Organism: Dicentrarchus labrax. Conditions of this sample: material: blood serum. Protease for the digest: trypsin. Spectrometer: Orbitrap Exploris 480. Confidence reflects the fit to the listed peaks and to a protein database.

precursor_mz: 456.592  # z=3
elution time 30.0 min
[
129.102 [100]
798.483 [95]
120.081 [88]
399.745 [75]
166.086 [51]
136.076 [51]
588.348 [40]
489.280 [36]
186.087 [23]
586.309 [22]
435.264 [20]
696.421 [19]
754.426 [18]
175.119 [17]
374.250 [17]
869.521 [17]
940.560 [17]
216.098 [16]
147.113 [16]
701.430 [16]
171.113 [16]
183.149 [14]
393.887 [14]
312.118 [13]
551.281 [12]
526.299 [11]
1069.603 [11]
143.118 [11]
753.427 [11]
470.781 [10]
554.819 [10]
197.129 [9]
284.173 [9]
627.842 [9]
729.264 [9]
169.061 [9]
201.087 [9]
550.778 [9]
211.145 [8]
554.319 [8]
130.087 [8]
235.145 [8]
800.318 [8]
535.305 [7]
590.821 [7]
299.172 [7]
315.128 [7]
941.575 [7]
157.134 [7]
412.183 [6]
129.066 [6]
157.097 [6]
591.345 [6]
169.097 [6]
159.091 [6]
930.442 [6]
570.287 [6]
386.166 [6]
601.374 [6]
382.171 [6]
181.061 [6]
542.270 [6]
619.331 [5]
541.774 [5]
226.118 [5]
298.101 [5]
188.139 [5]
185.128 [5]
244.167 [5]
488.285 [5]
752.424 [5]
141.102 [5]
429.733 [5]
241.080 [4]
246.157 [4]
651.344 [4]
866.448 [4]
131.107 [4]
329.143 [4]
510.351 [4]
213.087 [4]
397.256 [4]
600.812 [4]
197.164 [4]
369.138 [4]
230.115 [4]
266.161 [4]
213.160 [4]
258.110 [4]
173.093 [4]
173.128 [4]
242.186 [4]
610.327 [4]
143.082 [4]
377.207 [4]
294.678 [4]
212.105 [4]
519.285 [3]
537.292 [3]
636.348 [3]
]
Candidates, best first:
1) LGQEAAPLVDKAR - secure, 99%
Bond coverage: 12 of 12
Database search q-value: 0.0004
Protein match: Apolipoprotein A-II (apoa2, A0A8C4DAE6)
Location: 94-106
Organism: Dicentrarchus labrax
Termini: one end was not made by the enzyme
Ion assignments: a2 at 143.118, b2 at 171.113, y1 at 175.119, y2 at 246.157, y5^2 at 294.678, b3 at 299.172, int GQE at 315.128, int QEA at 329.143, y3 at 374.250, int GQEA at 386.166, y7^2 at 399.745, y8^2 at 435.264, y9^2 at 470.781, y4 at 489.280, y10-18^2 at 526.299, y10^2 at 535.305, b6 at 570.287, y5 at 588.348, y11-17^2 at 590.821, y12-17^2 at 619.331, y12^2 at 627.842, y6 at 701.430, y7 at 798.483, y8 at 869.521, y9 at 940.560, y10 at 1069.603